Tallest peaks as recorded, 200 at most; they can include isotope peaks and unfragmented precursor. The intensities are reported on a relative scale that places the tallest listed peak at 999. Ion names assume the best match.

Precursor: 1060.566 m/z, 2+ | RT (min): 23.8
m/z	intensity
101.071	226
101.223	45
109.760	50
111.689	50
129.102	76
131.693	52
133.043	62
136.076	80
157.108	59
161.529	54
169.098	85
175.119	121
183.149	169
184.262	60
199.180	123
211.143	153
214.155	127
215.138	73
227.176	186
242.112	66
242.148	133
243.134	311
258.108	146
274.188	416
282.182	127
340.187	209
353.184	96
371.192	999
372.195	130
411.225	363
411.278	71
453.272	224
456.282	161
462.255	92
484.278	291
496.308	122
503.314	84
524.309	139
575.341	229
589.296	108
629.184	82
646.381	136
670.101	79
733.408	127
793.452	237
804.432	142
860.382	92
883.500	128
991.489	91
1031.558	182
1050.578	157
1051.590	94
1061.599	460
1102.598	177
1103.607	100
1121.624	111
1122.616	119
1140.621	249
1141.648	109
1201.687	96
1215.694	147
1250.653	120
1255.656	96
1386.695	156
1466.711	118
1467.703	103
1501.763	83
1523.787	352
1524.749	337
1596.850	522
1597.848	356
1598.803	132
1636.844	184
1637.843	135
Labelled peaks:
462.255 → y4+
575.341 → y5+ +L
646.381 → y6+ +A
793.452 → y7+ +F
1050.578 → y10+ +SAV
1121.624 → y11+ +A
1250.653 → y12+ +E
1636.844 → y16+
243.134 → b2+ +LE
371.192 → b3+ +Q
484.278 → b4+ +I
129.102 → y1-H2O+
353.184 → b3-H2O+
215.138 → a2+
456.282 → a4+
101.071 → immonium Q
372.195 → b3+ isotope
1051.590 → y10+ isotope
1637.843 → y16+ isotope
Assignment: LEQIIGSEEASAVFALESVK
Conf.: strong
Other possibilities: nothing close
PTMs: none
Calculated monoisotopic mass: 2119.1049 Da
Explained intensity: 32%
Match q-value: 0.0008
Organism: Vibrio cholerae
Stretches of unproven order: L1-E2, I5-E8, S11-V13, E17-K20

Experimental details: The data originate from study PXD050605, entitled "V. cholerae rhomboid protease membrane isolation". The sample derives from Vibrio cholerae O1 biovar El Tor str. N16961. Conditions of this sample: strain: N16961; material: membrane fraction; fraction: gel band 10. Cleaved with trypsin. Instrument for these spectra: Orbitrap Fusion Lumos.